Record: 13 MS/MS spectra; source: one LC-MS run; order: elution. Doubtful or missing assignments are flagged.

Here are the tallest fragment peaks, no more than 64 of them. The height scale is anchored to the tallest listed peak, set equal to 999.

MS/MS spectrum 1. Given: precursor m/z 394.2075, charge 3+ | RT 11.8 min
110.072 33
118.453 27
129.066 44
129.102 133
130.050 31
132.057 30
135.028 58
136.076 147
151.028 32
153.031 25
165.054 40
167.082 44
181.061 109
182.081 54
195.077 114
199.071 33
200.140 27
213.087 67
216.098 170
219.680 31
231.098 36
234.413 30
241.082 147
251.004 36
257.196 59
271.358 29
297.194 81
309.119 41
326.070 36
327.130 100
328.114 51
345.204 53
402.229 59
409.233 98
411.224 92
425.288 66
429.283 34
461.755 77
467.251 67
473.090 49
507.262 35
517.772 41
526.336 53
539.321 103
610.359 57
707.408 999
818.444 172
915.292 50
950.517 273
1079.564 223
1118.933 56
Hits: unassigned

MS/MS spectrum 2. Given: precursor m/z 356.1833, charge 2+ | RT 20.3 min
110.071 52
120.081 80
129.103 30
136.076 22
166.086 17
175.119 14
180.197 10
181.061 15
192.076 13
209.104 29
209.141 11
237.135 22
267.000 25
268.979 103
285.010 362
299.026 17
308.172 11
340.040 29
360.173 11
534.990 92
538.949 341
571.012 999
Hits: unassigned

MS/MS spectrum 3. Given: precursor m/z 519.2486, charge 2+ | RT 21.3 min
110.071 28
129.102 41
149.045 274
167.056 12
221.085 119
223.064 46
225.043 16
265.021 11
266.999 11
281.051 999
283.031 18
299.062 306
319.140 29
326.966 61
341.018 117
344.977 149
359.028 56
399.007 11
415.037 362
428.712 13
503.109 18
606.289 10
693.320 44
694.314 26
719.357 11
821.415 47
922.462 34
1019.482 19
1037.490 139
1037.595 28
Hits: unidentified

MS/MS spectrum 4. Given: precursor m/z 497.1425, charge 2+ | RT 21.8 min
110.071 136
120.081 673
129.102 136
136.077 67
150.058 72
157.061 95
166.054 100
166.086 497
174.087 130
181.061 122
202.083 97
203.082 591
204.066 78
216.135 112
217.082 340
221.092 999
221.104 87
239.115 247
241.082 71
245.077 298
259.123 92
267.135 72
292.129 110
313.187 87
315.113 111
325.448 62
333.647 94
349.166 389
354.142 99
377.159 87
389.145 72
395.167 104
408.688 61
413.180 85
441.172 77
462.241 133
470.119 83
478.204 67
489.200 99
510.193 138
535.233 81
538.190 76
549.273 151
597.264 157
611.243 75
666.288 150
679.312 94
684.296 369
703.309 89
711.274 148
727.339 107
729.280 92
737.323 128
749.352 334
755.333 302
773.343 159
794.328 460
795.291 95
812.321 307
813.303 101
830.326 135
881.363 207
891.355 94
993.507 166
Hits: no confident match

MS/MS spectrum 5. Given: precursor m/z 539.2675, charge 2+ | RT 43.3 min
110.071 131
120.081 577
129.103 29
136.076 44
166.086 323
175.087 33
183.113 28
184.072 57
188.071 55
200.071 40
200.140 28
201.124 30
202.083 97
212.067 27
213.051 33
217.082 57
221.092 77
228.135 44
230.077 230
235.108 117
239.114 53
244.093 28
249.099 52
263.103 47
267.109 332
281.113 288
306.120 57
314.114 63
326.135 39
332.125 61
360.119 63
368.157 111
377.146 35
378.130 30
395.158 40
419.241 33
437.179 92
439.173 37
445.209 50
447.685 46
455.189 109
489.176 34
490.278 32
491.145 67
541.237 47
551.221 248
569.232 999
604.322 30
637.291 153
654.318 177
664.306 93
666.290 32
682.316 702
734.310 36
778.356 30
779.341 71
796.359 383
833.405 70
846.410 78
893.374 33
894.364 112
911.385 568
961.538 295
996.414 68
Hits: no confident match
Several fragments fit a peptide of similar m/z: HETSNINDF, charge 2, m/z 538.74; its peaks: 166.086 [y1], 267.109 [b2], 281.113 [y2], 368.157 [b3], 395.158 [y3], 455.189 [b4], 569.232 [b5], 682.316 [b6], 796.359 [b7], 911.385 [b8]

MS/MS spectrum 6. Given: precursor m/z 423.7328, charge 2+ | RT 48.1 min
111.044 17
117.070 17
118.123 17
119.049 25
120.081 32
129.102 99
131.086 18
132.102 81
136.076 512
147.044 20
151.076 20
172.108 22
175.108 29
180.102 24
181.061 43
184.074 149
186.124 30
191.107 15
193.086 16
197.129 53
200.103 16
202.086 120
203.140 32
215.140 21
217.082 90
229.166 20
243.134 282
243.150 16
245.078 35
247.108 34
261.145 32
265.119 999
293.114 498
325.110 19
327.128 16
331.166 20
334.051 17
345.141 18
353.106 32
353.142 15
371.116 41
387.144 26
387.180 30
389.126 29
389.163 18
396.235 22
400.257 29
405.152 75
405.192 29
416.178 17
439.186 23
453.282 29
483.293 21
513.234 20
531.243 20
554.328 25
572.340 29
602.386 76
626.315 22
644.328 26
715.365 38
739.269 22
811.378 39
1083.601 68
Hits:
1. DEGKTIAI: 0.60
2. anything else: 0.40
Annotation: 132.102 [y1], 203.140 [y2], 217.082 [a2], 245.078 [b2], 513.234 [b5-H2O], 531.243 [b5], 602.386 [y6], 626.315 [b6-H2O], 644.328 [b6], 715.365 [b7]

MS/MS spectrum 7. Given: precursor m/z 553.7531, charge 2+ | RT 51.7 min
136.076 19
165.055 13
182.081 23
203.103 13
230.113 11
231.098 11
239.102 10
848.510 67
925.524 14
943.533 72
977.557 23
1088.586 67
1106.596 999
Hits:
1. TEDTEHLVY: 0.65
2. anything else: 0.35
Annotation: 136.076 [imm(Y)], 182.081 [y1], 203.103 [a2], 231.098 [b2]

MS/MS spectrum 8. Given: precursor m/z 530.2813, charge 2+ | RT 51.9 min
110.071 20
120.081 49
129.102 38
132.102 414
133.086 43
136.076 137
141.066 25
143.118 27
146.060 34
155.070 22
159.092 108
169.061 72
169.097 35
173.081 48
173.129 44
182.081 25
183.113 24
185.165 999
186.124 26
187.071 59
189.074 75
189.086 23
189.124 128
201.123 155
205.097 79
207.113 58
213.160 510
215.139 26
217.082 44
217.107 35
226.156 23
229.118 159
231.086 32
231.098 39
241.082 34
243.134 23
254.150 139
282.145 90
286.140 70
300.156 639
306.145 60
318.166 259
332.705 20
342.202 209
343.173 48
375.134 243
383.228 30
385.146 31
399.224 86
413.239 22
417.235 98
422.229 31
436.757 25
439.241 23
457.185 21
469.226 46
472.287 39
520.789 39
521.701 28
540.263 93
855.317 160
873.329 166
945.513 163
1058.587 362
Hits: not identified

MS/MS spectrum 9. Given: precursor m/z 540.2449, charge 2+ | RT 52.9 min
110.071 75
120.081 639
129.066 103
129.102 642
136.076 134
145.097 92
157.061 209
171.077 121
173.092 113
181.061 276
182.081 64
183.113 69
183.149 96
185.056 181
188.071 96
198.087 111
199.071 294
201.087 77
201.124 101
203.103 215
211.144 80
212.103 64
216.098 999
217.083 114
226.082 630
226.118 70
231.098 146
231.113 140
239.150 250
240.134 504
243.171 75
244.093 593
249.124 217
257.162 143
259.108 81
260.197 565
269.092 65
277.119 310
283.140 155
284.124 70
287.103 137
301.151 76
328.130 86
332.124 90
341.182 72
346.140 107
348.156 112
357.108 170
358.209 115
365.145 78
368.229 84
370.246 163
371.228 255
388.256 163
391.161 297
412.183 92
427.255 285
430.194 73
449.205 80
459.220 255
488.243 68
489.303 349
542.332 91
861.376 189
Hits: no confident match

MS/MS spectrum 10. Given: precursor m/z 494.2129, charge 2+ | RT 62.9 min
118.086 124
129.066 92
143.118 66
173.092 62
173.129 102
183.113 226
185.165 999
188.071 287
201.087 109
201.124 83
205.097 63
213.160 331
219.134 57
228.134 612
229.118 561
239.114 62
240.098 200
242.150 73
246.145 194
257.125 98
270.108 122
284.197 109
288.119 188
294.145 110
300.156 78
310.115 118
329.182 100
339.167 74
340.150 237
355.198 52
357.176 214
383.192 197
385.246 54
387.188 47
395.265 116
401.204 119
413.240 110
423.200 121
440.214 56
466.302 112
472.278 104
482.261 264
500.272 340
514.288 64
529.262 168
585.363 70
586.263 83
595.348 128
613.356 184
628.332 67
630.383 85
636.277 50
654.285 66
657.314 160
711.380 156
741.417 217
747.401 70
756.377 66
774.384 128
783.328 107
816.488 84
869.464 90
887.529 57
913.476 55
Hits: no peptide assigned

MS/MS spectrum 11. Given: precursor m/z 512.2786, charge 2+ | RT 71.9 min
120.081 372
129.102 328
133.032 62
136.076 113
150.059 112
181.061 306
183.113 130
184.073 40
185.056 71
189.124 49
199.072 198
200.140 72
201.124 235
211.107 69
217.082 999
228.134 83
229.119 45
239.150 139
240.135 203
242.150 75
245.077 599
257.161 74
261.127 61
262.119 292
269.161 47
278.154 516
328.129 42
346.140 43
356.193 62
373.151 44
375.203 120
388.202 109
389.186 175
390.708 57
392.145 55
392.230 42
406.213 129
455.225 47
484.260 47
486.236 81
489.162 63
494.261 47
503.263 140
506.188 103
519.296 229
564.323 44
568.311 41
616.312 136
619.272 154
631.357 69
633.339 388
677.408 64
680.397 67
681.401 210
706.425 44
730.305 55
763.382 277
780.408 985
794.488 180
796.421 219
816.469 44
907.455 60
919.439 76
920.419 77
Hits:
1. VQDLIEGHL: 0.90
Modified residues: none
Source protein: Gem-associated protein 6 (GEMIN6, Q8WXD5)
Annotation: 200.140 [a2], 211.107 [b2-NH3], 228.134 [b2], 269.161 [y2], 455.225 [y4], 568.311 [y5], 681.401 [y6], 796.421 [y7], 907.455 [y8-NH3]
Likely also present: DEFNLQKM, charge 2, m/z 512.74; its peaks: 150.059 [y1], 245.077 [b2], 278.154 [y2], 392.145 [b3], 406.213 [y3], 506.188 [b4], 519.296 [y4], 619.272 [b5], 633.339 [y5], 780.408 [y6]

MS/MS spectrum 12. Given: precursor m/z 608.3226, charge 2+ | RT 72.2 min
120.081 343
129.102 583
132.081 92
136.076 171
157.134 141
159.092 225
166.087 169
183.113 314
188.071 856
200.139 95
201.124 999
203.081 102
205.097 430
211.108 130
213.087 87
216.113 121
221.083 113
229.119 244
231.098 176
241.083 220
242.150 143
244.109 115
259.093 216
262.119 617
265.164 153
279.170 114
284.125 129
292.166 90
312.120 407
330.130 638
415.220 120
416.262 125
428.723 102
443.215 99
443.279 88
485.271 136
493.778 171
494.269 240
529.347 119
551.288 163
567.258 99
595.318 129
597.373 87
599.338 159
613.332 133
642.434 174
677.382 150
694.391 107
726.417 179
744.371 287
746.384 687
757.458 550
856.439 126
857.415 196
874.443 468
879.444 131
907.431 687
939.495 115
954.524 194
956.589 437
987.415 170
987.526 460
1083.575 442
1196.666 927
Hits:
1. EVIQKNLEGW: 0.95
Modified residues: none
Source protein: SH3 and PX domain-containing protein 2B (SH3PXD2B, A1X283)
Annotation: 159.092 [imm(W)], 201.124 [a2], 205.097 [y1], 211.108 [b2-H2O], 229.119 [b2], 244.109 [y2-H2O], 262.119 [y2], 428.723 [y7-H2O(2+)], 485.271 [KNLE internal], 494.269 [y8(2+)], 694.391 [b6-H2O], 746.384 [y6], 856.439 [y7-H2O], 857.415 [y7-NH3], 874.443 [y7], 954.524 [b8], 987.526 [y8]

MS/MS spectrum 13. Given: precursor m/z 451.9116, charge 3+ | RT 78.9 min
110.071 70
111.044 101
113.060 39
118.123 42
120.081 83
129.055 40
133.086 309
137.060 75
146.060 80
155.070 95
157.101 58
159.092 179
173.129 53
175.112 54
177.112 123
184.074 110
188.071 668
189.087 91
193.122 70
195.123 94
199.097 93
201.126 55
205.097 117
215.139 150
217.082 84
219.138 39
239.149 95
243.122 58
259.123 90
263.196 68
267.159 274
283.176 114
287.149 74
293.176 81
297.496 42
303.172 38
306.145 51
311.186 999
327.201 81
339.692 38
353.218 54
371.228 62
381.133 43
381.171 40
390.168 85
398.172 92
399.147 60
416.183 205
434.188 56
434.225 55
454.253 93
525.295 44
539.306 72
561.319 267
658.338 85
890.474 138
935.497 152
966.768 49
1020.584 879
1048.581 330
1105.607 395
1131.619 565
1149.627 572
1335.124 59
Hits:
1. HVRERAWLTW: 0.80
2. anything else: 0.20
Annotation: 110.071 [imm(H)], 159.092 [imm(W)], 205.097 [y1], 306.145 [y2], 339.692 [b5(2+)], 658.338 [y5-H2O], 935.497 [b7], 1020.584 [a8], 1048.581 [b8], 1131.619 [b9-H2O], 1149.627 [b9]

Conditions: Sample organism: Homo sapiens. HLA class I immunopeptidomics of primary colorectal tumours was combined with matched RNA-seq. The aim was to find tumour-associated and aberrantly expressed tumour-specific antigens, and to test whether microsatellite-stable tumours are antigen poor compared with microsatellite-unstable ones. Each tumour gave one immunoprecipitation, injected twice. Sample conditions: material: primary tumor tissue (large intestine); clinical group: colorectal adenocarcinoma; extract: HLA class I peptides (W6/32 immunoprecipitation). The peptides went into the measurement without being digested by a protease. Source instrument: Orbitrap Ascend.